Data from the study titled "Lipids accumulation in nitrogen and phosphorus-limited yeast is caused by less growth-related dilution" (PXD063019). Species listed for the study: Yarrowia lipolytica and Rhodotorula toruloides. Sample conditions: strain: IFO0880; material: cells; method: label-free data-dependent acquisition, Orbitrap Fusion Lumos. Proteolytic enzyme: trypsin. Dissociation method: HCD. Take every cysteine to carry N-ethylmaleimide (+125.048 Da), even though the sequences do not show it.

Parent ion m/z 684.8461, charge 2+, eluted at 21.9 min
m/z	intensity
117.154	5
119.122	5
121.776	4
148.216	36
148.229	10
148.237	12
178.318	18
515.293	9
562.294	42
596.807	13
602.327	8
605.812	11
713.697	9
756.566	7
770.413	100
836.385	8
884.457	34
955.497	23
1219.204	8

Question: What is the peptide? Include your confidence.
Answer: ASSPAANPASPTAAR
Certainty: very strong
Next best: none

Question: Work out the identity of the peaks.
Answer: 515.293 = y5; 602.327 = y6; 770.413 = y8; 884.457 = y9; 955.497 = y10; 562.294 = y12(2+); 605.812 = y13(2+); 596.807 = y13-H2O(2+); 836.385 = b10-H2O

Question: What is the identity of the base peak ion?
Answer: Identity of m/z 770.413: y8 - the last 8 residues (PASPTAAR), charge 1+.

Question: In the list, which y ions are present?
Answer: y5, y6, y8, y9, y10, y12 and y13.

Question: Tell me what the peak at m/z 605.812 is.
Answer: The signal at m/z 605.812 corresponds to y13(2+), namely the last 13 residues (SPAANPASPTAAR), charge 2+.